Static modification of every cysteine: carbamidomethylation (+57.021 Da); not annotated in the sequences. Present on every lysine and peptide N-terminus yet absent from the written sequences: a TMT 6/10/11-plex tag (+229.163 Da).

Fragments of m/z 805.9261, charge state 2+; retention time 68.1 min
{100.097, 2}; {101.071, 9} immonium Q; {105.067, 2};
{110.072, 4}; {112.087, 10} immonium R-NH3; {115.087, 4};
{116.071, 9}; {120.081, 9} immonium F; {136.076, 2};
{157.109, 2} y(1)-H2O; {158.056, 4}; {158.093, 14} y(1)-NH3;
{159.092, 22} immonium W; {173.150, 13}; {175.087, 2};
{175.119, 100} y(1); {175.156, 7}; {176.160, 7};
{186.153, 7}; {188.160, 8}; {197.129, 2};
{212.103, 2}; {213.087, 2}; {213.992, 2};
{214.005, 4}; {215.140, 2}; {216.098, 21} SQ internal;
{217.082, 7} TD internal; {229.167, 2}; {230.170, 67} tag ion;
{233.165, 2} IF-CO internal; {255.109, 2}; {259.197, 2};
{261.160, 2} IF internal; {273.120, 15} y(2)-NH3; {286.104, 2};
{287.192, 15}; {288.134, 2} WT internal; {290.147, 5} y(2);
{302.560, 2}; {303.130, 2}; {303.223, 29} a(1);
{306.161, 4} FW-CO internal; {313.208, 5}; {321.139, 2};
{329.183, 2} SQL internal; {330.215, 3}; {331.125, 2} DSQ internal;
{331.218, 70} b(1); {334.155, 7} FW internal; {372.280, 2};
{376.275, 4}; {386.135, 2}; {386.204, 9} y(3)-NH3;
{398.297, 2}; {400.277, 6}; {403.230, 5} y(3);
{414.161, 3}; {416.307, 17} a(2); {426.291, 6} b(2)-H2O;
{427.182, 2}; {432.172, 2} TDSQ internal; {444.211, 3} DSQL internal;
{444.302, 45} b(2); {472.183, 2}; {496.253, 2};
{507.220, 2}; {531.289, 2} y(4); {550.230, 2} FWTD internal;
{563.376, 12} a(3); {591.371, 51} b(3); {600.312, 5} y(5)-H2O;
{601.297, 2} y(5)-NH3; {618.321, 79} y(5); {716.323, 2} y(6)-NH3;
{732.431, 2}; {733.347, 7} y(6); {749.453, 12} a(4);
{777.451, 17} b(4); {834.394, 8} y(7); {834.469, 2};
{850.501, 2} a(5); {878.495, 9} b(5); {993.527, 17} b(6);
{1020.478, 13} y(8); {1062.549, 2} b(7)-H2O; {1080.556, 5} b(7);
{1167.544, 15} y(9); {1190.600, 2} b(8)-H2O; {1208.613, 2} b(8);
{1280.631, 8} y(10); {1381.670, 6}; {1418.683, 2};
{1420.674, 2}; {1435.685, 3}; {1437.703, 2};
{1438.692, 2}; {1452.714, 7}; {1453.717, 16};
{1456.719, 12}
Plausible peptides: {"TIFWTDSQLDR": 0.99}
Modified residues: only the fixed ones
Chemical formula: C70[13C]4H112N17[15N]O22
Mass error: +4.6 ppm
Intensity explained: 79%
Bonds covered: 10 of 10
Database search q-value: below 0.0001
Organism: Mus musculus
Residues the ladder does not order: none

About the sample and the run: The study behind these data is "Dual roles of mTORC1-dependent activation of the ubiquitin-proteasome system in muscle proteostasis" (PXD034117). Taxonomy: Mus musculus. Sample details: material: skeletal muscle. Cleaved with trypsin. The measurements were made on Q Exactive HF.